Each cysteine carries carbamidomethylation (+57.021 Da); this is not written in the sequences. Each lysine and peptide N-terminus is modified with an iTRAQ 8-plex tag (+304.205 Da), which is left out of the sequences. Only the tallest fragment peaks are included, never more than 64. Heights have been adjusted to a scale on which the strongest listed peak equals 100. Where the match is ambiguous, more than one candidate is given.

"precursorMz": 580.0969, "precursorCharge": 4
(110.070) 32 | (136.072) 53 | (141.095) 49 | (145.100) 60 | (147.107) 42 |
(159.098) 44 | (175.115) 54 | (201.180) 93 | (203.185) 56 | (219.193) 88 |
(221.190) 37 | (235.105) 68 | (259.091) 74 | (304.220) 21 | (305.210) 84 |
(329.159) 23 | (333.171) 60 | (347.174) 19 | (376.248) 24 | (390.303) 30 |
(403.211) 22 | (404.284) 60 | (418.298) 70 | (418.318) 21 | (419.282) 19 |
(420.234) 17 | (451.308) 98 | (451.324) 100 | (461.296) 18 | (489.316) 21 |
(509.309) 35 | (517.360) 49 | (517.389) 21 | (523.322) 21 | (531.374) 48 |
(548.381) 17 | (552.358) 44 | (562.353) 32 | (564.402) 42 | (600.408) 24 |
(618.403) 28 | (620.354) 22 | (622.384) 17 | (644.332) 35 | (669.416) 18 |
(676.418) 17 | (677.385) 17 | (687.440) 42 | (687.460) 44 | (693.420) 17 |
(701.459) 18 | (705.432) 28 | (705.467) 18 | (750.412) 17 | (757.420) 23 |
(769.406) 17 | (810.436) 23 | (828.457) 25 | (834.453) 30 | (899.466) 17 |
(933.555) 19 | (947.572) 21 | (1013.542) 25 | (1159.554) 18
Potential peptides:
1) ILSSIEQKEETK | 99%
Precursor mass error: -3.6 ppm | Matched intensity: 25% | From protein: 14-3-3 domain-containing protein (Ahy_A08g039906, A0A445ACY5) | Position in protein: 65-76 | Protein's organism: Arachis hypogaea | Residues whose order the peaks leave open: Q7-K8
Ion assignments: 451.324 -> y1; 305.210 -> cleaved tag; 418.298 -> b1; 531.374 -> b2; 552.358 -> y2; 687.440 -> b4-18; 390.303 -> a1; 705.432 -> b4; 618.403 -> b3; 600.408 -> b3-18; 810.436 -> y4; 947.572 -> b6; 677.385 -> y6-17^2; 750.412 -> y7^2

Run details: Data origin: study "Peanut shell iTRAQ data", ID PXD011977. Sample origin: Arachis hypogaea. Sample details: run type: fraction series; material: shell; extract: high-pH reversed-phase peptide fraction; itraq channels: mixed treatment conditions. Proteins were cut into peptides with trypsin. Instrument of acquisition: TripleTOF 5600.